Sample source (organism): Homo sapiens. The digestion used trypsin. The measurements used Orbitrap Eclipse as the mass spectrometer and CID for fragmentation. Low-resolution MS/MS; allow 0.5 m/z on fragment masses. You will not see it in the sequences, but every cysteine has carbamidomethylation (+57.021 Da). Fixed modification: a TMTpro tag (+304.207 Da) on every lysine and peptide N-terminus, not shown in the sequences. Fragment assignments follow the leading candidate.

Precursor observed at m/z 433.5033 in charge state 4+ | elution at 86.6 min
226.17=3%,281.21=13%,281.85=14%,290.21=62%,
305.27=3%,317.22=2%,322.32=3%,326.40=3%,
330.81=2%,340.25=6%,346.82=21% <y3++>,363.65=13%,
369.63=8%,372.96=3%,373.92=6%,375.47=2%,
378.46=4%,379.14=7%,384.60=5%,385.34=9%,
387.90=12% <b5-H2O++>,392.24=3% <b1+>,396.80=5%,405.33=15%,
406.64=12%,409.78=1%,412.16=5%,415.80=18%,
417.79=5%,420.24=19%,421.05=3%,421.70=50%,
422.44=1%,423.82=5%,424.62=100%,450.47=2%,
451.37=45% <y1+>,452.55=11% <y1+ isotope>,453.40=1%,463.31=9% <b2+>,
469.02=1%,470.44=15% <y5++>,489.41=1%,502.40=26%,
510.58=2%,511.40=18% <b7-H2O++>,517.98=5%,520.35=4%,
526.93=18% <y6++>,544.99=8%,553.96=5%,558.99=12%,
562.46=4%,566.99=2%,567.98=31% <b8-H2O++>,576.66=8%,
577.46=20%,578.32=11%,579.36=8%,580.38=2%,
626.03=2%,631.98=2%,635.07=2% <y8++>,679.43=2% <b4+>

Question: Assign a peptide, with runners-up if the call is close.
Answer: SADTLW[Trp->Kynurenin]GIQK
Conf.: 0.90